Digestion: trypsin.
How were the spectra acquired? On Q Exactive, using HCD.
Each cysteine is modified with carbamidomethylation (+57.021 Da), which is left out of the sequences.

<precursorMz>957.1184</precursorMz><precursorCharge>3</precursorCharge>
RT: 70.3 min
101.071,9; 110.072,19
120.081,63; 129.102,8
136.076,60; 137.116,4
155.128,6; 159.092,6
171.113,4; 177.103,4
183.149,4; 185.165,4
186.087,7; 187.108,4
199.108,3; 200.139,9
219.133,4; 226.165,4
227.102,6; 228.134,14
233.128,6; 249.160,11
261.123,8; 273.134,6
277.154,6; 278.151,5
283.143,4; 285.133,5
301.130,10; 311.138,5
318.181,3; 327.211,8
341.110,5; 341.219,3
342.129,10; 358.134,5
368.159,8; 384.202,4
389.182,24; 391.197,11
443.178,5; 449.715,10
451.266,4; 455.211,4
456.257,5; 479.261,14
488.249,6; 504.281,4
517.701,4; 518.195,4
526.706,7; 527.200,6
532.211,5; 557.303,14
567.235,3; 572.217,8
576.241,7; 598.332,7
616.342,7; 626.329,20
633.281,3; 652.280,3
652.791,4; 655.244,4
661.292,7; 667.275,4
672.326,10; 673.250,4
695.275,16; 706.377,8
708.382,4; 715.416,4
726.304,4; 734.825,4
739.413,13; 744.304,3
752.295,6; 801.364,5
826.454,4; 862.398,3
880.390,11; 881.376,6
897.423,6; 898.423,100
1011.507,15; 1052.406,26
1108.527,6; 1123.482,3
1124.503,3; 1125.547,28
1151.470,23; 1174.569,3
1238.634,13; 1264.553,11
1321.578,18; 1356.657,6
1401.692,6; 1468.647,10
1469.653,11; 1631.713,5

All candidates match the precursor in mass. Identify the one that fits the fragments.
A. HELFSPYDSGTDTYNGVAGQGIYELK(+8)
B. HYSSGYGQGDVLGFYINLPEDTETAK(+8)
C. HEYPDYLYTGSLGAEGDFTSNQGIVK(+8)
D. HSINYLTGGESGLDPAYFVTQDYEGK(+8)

B, i.e. HYSSGYGQGDVLGFYINLPEDTETAK(+8).

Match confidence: 99%
Annotated peaks:
m/z 155.128: y1
m/z 226.165: y2
m/z 327.211: y3
m/z 456.257: y4
m/z 557.303: y5
m/z 672.326: y6
m/z 801.364: y7
m/z 898.423: y8
m/z 449.715: y8 2+
m/z 1011.507: y9
m/z 1125.547: y10
m/z 1238.634: y11
m/z 1401.692: y12
m/z 301.130: b2
m/z 532.211: b5
m/z 695.275: b6
m/z 752.295: b7
m/z 1052.406: b10
m/z 526.706: b10 2+
m/z 1151.470: b11
m/z 576.241: b11 2+
m/z 1264.553: b12
m/z 1321.578: b13
m/z 661.292: b13 2+
m/z 1468.647: b14
m/z 734.825: b14 2+
m/z 1631.713: b15
m/z 137.116: y1-H2O
m/z 1108.527: y10-NH3
m/z 517.701: b10-H2O 2+
m/z 518.195: b10-NH3 2+
m/z 567.235: b11-H2O 2+
m/z 652.280: b13-H2O 2+
m/z 726.304: b14-NH3 2+
m/z 273.134: a2
m/z 1123.482: a11
m/z 171.113: internal LG
m/z 186.087: internal GQ
m/z 199.108: internal PE-CO
m/z 200.139: internal IN-CO
m/z 227.102: internal PE
m/z 228.134: internal IN
m/z 249.160: internal YI-CO
m/z 277.154: internal YI
m/z 283.143: internal FY-CO
m/z 311.138: internal FY
m/z 318.181: internal LGF
m/z 341.219: internal INL
m/z 342.129: internal PED
m/z 358.134: internal GQGD
m/z 368.159: internal GFY
m/z 391.197: internal YIN
m/z 443.178: internal PEDT
m/z 455.211: internal LPED
m/z 504.281: internal YINL
m/z 572.217: internal PEDTE
m/z 101.071: immonium Q
m/z 110.072: immonium H
m/z 120.081: immonium F
m/z 136.076: immonium Y
m/z 1469.653: b14 M+1